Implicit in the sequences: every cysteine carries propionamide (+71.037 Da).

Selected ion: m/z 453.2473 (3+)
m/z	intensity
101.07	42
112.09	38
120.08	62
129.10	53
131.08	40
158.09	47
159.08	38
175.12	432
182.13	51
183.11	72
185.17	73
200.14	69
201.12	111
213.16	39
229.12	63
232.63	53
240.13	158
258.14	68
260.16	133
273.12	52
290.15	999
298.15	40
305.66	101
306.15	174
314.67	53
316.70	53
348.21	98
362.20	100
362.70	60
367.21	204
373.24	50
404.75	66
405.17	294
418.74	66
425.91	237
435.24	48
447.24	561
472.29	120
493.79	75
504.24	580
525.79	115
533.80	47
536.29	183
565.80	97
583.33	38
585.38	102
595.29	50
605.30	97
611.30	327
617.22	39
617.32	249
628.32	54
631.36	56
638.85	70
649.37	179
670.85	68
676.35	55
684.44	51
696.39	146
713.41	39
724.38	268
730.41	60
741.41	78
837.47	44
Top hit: QVRPM(ox)LLVDDR
Confidence in the match: 0.99
Competing matches: none in contention
Elemental formula: C57H100N18O18S | Monoisotopic mass: 1356.7184 Da | Backbone bonds with an ion: 7 of 10 | Source protein: Haloacid dehalogenase-like hydrolase domain-containing protein 2 (HDHD2, Q3ZCH9) | Position in protein: 87-97 | Species: Bos taurus | Observed mass: 1356.720 Da | Stretches of unproven order: Q1-V2, R3-M5
Explained peaks: a1 (101.07); Imm-R-NH3 (112.09); y1-NH3 (158.09); y1 (175.12); internal LV-CO (185.17); a2 (200.14); internal LV (213.16); b4-NH3 2+ (232.63); y2-NH3 (273.12); y2 (290.15); b5-H2O 2+ (305.66); b5-NH3 2+ (306.15); b5 2+ (314.67); b6-H2O 2+ (362.20); b6-NH3 2+ (362.70); b3-NH3 (367.21); y3 (405.17); b7-H2O 2+ (418.74); prec-H2O 3+ (447.24); y4 (504.24); b9-H2O 2+ (525.79); y9-CH4SO 2+ (533.80); y9 2+ (565.80); b5-NH3 (611.30); y5 (617.32); b5 (628.32); a6 (713.41); b6-NH3 (724.38); y6 (730.41); b6 (741.41); b7-NH3 (837.47)
Probably mixed in: GTVLTLM(ox)R [z=2] - b2 (159.08); b3 (258.14); y3 (435.24); y4 (536.29); y5 (649.37)

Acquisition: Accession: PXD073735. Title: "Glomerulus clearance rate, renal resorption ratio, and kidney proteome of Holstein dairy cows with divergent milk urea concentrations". The analysed material came from Bos taurus. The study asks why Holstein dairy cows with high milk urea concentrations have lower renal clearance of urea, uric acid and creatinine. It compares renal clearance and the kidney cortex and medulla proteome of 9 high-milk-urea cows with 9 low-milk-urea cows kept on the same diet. Experimental condition: strain: German Holstein; material: kidney cortex and medulla; medium: total mixed ration, 15% crude protein. The protein sample was treated with trypsin for digestion. Mass spectrometer used: Q Exactive HF.